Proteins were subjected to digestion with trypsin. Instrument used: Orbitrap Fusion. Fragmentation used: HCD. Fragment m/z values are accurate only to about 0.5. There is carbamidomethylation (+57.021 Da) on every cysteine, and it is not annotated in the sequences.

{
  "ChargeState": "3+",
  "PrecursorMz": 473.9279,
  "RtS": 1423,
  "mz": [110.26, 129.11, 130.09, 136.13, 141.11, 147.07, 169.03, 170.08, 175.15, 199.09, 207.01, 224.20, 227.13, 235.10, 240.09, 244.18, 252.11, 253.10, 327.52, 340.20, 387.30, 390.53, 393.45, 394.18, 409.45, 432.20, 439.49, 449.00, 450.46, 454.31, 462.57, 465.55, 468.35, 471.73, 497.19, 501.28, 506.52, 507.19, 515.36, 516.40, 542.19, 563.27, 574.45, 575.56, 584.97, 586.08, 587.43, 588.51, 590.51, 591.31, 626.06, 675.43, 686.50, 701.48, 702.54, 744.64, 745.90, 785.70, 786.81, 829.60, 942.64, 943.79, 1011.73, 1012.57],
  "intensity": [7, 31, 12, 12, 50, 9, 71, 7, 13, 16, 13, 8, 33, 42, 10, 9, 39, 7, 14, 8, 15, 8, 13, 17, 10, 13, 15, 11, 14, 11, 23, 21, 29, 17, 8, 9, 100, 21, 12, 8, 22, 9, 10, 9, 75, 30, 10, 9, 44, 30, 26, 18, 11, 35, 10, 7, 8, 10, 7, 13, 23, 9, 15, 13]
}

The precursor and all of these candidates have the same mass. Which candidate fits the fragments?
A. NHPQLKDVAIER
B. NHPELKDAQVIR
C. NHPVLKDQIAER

NHPELKDAQVIR, listed as B.

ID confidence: firm
Matched peaks: 584.97 -> y10^2 | 235.10 -> b2-NH3 | 252.11 -> b2 | 701.48 -> y6 | 942.64 -> y8 | 471.73 -> y8^2 | 387.30 -> y3 | 829.60 -> y7 | 175.15 -> y1 | 515.36 -> y4 | 702.54 -> y6 M+1 | 563.27 -> a5 | 943.79 -> y8 M+1 | 224.20 -> a2 | 390.53 -> y10^3 | 110.26 -> Imm-H